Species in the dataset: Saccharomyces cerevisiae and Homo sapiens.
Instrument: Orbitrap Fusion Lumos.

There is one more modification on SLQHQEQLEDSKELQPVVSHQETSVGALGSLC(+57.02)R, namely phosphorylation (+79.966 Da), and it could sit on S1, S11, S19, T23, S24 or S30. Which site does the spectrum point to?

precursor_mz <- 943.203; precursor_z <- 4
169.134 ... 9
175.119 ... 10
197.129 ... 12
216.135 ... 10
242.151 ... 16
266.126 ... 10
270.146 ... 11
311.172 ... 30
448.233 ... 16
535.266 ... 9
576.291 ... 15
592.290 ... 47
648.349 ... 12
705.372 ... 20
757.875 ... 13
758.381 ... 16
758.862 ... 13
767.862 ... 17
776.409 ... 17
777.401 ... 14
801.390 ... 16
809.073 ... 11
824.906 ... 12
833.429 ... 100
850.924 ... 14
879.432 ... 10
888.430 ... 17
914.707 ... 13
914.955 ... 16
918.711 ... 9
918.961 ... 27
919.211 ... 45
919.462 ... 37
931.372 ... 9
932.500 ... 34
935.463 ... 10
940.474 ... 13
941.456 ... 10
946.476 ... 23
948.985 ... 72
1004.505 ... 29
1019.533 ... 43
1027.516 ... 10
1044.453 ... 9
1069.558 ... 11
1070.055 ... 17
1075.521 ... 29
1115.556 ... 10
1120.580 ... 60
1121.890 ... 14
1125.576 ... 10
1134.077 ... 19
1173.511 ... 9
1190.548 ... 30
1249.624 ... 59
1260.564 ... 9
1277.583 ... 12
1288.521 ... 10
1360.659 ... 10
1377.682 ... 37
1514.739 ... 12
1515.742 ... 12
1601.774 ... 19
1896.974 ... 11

Take b7 at 931.372, b8 at 1044.453 and b10 at 1288.521: this evidence fits S1 and not S11. Take y18++ at 948.985, y21++ at 1134.077 and y15 at 1601.774: this evidence fits S1 and not S19. What is seen for y18++ at 948.985, y11 at 1120.580 and y12 at 1249.624 fits S1 and does not fit T23. It sits on S1: S(+79.97)LQHQEQLEDSKELQPVVSHQETSVGALGSLC(+57.02)R.

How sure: near certain, 99%
Marked peaks: y1 (175.119); y3 (448.233); y4 (535.266); y5 (592.290); y6 (705.372); y7 (776.409); y8 (833.429); y9 (932.500); y10 (1019.533); y11 (1120.580); y12 (1249.624); y13 (1377.682); y14 (1514.739); y14++ (757.875); y15 (1601.774); y15++ (801.390); y16++ (850.924); y18 (1896.974); y18++ (948.985); y20++ (1069.558); y21++ (1134.077); b7 (931.372); b8 (1044.453); b10 (1288.521); y13-NH3 (1360.659); y18-NH3++ (940.474); y19-NH3++ (1004.505); b3-H3PO4 (311.172); b5-H3PO4 (576.291); b8-H3PO4 (946.476); b10-H3PO4 (1190.548); b11-H3PO4 (1277.583); b13-H3PO4++ (767.862); b15-H3PO4++ (888.430); prec-H3PO4++++ (918.711); internal PV-CO (169.134); internal PV (197.129); internal SK (216.135); internal LQ (242.151); internal QH (266.126); internal PVVSHQ (648.349); y14++ M+1 (758.381); y7 M+1 (777.401); prec-H3PO4++++ M+1 (918.961); prec-H3PO4++++ M+2 (919.211); prec-H3PO4++++ M+3 (919.462); y20++ M+1 (1070.055); y14 M+1 (1515.742)